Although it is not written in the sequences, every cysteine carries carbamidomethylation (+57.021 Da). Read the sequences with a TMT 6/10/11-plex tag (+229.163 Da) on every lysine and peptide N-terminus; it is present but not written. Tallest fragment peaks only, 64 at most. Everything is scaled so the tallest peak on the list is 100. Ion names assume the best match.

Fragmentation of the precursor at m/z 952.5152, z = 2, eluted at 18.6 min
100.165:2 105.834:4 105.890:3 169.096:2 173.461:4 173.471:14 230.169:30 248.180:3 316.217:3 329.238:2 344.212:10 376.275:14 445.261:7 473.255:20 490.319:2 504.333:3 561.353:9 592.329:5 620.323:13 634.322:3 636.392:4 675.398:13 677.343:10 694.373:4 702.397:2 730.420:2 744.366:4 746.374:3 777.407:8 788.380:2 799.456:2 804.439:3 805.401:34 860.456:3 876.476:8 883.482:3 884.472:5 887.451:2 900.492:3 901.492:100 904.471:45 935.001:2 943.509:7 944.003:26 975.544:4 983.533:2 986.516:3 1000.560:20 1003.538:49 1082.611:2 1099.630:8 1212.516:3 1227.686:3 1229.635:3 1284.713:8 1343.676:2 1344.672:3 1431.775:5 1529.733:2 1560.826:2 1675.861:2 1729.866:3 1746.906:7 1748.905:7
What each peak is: 376.275 (y_1), 504.333 (y_2), 561.353 (y_3), 675.398 (y_4), 804.439 (y_5), 901.492 (y_6), 1000.560 (y_7), 1099.630 (y_8), 1227.686 (y_9), 1284.713 (y_10), 1431.775 (y_11), 1560.826 (y_12), 344.212 (b_1), 473.255 (b_2), 620.323 (b_3), 677.343 (b_4), 805.401 (b_5), 904.471 (b_6), 1003.538 (b_7), 1229.635 (b_9), 1343.676 (b_10), 883.482 (y_6-18), 884.472 (y_6-17), 983.533 (y_7-17), 1082.611 (y_8-17), 788.380 (b_5-17), 887.451 (b_6-17), 986.516 (b_7-17), 316.217 (a_1), 445.261 (a_2), 592.329 (a_3), 777.407 (a_5), 876.476 (a_6), 975.544 (a_7), 943.509 (parent-18^2+), 944.003 (parent-17^2+), 230.169 (intact tag), 1344.672 (b_10 M+1)
Match: NEFGQVVPENGQK (99%)
Modified residues: only the fixed ones; Elemental formula: C78[13C]8H136N20[15N]2O26; Calculated monoisotopic mass: 1903.0205 Da; Cleavages seen: 12 of 12; Source protein: Beta-xylanase (CTHT_0050050, G0SBF1); Position in protein: 56-68; Taxon: Chaetomium thermophilum; Measured neutral mass: 1903.016 Da

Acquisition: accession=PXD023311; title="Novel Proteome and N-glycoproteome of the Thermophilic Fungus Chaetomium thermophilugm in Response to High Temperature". Organism: Thermochaetoides thermophila. The enzyme used for digestion was trypsin. Mass spectrometer: Q Exactive Plus. Fragmentation method: HCD.